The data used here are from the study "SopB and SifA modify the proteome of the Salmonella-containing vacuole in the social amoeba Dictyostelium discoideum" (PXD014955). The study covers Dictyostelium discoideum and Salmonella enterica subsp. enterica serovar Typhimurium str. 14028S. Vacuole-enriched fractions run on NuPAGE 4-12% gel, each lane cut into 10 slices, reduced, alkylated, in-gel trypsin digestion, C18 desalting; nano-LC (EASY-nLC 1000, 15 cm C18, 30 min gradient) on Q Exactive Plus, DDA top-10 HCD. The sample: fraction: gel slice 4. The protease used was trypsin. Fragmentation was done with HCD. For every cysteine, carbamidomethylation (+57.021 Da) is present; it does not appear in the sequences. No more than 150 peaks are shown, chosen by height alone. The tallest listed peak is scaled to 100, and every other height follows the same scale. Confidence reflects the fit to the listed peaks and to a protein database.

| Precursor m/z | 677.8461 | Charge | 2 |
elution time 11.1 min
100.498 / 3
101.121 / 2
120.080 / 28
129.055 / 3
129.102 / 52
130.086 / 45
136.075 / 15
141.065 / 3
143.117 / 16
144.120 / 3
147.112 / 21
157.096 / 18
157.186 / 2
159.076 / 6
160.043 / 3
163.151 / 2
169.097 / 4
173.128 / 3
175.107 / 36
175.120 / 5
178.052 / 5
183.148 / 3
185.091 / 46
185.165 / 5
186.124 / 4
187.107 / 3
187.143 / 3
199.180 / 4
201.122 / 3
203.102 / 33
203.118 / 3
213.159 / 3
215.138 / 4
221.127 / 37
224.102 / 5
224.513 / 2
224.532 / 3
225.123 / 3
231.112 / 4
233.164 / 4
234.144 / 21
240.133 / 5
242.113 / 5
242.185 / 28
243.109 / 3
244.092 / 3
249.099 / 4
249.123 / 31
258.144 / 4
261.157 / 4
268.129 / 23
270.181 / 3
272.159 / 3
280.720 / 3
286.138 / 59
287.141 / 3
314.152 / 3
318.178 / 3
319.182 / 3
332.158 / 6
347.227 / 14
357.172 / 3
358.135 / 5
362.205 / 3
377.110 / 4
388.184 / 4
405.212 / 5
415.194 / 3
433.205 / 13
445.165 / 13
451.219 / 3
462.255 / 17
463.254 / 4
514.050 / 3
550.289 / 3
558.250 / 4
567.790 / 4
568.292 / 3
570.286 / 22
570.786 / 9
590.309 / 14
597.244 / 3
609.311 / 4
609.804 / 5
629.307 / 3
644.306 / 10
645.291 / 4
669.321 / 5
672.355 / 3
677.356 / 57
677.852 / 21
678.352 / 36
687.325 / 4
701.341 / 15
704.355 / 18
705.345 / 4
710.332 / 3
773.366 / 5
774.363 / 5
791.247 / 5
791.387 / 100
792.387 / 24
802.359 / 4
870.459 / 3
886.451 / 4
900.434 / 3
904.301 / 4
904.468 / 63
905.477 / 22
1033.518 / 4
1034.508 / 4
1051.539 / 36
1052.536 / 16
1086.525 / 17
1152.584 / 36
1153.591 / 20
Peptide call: TTTFLSNQDLSK
Confidence in the match: 99%
Modified residues: none | Elemental formula: C58H95N15O22 | Share of listed intensity explained: 64% | Bond coverage: 10 of 11
Peak assignments:
y1 147.112
y2 234.144
y3 347.227
y4 462.255
y5 590.309
y6 704.355
y7 791.387
y8 904.468
y9 1051.539
y10 1152.584
b2 203.102
b4 451.219
y1-H2O 129.102
y1-NH3 130.086
y6-NH3 687.325
y7-NH3 774.363
y8-H2O 886.451
y9-H2O 1033.518
y9-NH3 1034.508
y10-H2O++ 567.790
b2-H2O 185.091
b3-H2O 286.138
b4-H2O 433.205
a2 175.107
int LS-CO 173.128
int LS 201.122
int TF-CO 221.127
int TF-H2O 231.112
int FL-CO 233.164
int NQ 243.109
int QD 244.092
int TF 249.123
int FL 261.157
int NQD 358.135
int TFL 362.205
int SNQD 445.165
int TTFL 463.254
Imm-F 120.080
b3-H2O M+1 287.141
y10-H2O++ M+1 568.292
y7 M+1 792.387
y8 M+1 905.477
y9 M+1 1052.536
y10 M+1 1153.591